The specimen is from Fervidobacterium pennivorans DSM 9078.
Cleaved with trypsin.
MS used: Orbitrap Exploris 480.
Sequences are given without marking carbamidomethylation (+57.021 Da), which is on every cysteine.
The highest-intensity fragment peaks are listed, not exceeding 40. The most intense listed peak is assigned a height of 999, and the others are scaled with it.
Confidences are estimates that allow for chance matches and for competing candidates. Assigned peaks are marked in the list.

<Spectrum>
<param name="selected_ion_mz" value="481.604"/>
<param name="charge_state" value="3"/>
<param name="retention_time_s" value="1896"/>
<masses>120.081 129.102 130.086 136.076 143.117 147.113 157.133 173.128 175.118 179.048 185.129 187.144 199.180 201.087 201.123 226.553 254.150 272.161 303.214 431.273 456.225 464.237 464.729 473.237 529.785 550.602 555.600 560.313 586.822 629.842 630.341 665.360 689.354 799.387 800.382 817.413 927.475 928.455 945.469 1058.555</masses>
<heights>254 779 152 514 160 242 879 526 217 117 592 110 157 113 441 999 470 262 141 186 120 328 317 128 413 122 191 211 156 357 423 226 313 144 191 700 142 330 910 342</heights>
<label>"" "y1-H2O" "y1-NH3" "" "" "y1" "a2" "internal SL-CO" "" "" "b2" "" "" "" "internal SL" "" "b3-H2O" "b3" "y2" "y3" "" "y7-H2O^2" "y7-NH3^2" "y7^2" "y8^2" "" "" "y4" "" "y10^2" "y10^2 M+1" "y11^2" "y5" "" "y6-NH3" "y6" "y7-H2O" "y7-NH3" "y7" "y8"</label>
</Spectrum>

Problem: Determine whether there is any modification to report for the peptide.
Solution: The answer is no.

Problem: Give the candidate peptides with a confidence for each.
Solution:
1) LASLIQQEEQRK, probability 0.99

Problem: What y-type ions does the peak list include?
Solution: y1, y2, y3, y4, y5, y6, y7, y8, y10 and y11.

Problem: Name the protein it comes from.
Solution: Glycosidase (Ferpe_1926, H9UEN2), residues 297 to 308.